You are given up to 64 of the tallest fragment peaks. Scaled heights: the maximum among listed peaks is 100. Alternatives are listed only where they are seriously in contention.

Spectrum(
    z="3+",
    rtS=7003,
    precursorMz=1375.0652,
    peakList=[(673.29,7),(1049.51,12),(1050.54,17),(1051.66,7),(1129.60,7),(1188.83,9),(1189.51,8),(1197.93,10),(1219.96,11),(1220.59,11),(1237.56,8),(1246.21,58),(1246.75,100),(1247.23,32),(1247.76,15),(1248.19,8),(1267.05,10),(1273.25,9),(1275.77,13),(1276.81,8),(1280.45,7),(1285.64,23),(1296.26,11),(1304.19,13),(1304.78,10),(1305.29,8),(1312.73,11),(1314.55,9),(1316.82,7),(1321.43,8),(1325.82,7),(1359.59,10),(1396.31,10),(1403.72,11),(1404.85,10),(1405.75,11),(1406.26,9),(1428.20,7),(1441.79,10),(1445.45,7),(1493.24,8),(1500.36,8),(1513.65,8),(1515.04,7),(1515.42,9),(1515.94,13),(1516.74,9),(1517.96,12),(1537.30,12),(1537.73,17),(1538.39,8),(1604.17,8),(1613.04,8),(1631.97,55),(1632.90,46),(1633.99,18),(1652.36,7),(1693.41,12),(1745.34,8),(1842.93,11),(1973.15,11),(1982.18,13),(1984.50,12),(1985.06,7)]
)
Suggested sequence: [TMTpro]-DDVAQTDLLQIDPNFGSK[TMTpro]EDFDSLLQSAK[TMTpro] isolated at M+1
Confidence: 45%
Close rivals: [TMTpro]-DDVAQTDLLQIDPN[Deamidated]FGSK[TMTpro]EDFDSLLQSAK[TMTpro] (prob. 25%)
The 1 Da shift has two readings: isotope or deamidation.
Neutral mass: 4122.174 Da (M+1 peak)
Annotation, taking the likeliest candidate:
* 1049.51 = b7
* 1050.54 = y7
* 1051.66 = y7 M+1
* 1188.83 = y16-H2O^2
* 1197.93 = y16^2
* 1246.21 = y17^2
* 1275.77 = b9
* 1276.81 = b9 M+1
* 1312.73 = y9
* 1403.72 = b10
* 1404.85 = b10 M+1
* 1405.75 = b20^2
* 1537.73 = y22^2
* 1631.97 = b12
* 1632.90 = b12 M+1
* 1693.41 = b25^2
* 1745.34 = y26^2
* 1842.93 = b14

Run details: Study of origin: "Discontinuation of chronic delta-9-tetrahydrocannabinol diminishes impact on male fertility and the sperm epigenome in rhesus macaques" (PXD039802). Origin (species): Macaca mulatta. Sample conditions: run type: fraction series; material: seminal fluid; mixed conditions: pre-THC, moderate THC, heavy THC and post-discontinuation samples plus pooled reference. Proteins were subjected to digestion with trypsin. Source instrument: Orbitrap Fusion. Expect fragment mass errors of up to 0.5 m/z.